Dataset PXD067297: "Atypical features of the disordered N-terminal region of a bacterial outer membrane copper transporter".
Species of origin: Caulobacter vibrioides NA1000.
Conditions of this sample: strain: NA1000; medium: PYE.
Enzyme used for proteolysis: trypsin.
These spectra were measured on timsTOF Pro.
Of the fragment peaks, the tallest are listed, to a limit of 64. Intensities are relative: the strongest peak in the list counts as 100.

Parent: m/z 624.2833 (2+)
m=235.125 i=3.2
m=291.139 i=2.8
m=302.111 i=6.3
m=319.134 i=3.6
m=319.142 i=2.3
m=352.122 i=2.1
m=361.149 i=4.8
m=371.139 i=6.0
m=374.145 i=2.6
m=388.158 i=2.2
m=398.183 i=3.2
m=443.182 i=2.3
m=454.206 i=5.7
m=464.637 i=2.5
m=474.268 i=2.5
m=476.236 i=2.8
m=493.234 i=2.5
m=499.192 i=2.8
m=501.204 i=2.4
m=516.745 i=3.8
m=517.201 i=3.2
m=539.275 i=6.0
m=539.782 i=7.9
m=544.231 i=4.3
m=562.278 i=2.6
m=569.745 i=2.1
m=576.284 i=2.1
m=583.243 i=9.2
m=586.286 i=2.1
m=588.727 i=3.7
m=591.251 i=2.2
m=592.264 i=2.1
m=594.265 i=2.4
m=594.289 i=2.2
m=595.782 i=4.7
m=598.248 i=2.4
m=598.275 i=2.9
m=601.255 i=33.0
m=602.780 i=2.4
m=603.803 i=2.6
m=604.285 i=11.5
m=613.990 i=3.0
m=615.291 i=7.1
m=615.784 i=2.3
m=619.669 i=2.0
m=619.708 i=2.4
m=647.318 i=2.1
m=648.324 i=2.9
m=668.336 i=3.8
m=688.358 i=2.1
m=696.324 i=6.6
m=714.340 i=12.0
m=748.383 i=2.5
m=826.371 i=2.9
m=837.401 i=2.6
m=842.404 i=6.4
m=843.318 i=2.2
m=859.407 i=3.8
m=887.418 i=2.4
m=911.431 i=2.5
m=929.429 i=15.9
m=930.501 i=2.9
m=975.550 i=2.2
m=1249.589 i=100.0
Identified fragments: 443.182 -> y4+; 544.231 -> y5+; 601.255 -> y6+; 714.340 -> y7+; 842.404 -> y8+; 929.429 -> y9+; 595.782 -> y11++; 319.142 -> b3+; 647.318 -> b6+; 583.243 -> y6-H2O+; 696.324 -> y7-H2O+; 911.431 -> y9-H2O+; 302.111 -> b3-NH3+; 388.158 -> b4-H2O+; 517.201 -> b5-NH3+; 859.407 -> b9-NH3+; 615.291 -> p-H2O++; 615.784 -> p-NH3++
Candidate peptides:
1. GNFSQLGTASHE (confidence 0.99)
Molecular formula: C52H78N16O20
Theoretical neutral mass: 1246.5578 Da
Precursor error: -4.6 ppm
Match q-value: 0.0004
Source protein: M61 glycyl aminopeptidase (CCNA_02622, A0A0H3CCL1)
Species: Caulobacter vibrioides
Order not shown by the fragments: N2-F3, A9-E12